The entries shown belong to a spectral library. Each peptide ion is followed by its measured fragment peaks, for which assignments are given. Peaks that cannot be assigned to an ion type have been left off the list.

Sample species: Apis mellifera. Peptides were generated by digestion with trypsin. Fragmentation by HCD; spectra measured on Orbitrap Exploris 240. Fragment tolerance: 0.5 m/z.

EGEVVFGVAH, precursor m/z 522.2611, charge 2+
102.1	29	a1
110.2	20	Imm-H
120.1	25	Imm-F
156.2	100	y1
159.2	8	a2
169.1	29	b2-18
187.2	21	b2
209.2	12	y2-18
227.2	76	y2
298.1	35	b3-18
316.2	26	b3
326.2	10	y3
383.3	31	y4
384.2	4	y4+i
387.2	4	a4
397.2	19	b4-18
398.1	4	b4-18+i
415.3	6	b4
530.3	45	y5
531.3	12	y5+i
629.4	22	y6
630.4	7	y6+i
728.5	6	y7
Assignment confidence: firm, 99%

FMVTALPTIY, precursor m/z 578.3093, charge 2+
136.1	100	Imm-Y
182.2	100	y1
251.1	79	a2
261.2	18	b2-18
279.2	57	b2
295.2	47	y2
378.2	18	b3
451.3	19	a4
479.2	14	b4
493.3	26	y4
532.3	32	b5-18
533.2	14	b5-18+i
550.3	41	b5
663.4	20	b6
Assignment confidence: firm, 99%

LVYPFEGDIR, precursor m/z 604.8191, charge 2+
120.2	24	Imm-F
136.1	92	Imm-Y
157.2	10	y1-18
175.2	22	y1
185.2	84	a2
195.1	5	b2-18
213.2	56	b2
288.2	100	y2
417.3	15	y7^2
460.3	15	y4
589.4	20	y5
590.4	6	y5+i
736.5	32	y6
737.4	12	y6+i
816.5	5	y7-17
833.5	77	y7
834.5	24	y7+i
996.5	22	y8
997.6	12	y8+i
Assignment confidence: firm, 99%

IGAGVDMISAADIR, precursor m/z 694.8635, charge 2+
143.2	8	a2
157.2	12	y1-18
171.2	35	b2
175.2	24	y1
242.2	12	b3
271.3	11	a4 or y2-17
288.3	100	y2
299.2	19	b4
370.3	11	a5
403.2	11	y3
474.4	8	y4
545.4	12	y5
632.4	35	y6
633.3	12	y6+i
745.5	27	y7
746.5	8	y7+i
876.5	20	y8
877.5	13	y8+i
991.6	48	y9
992.5	26	y9+i
1090.7	7	y10
1147.7	11	y11
1148.7	6	y11+i
1275.8	10	y13
Assignment confidence: firm, 99%

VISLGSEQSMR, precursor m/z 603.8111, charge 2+
157.2	10	y1-18
175.3	42	y1
185.2	100	a2
213.2	46	b2
282.3	26	b3-18
300.2	25	b3
375.3	10	y3-18
393.3	12	y3
504.3	8	y4-17
521.4	12	y4
737.4	16	y6
794.5	59	y7
795.4	22	y7+i
907.5	14	y8
977.6	9	y9-17
994.6	94	y9
Assignment confidence: firm, 99%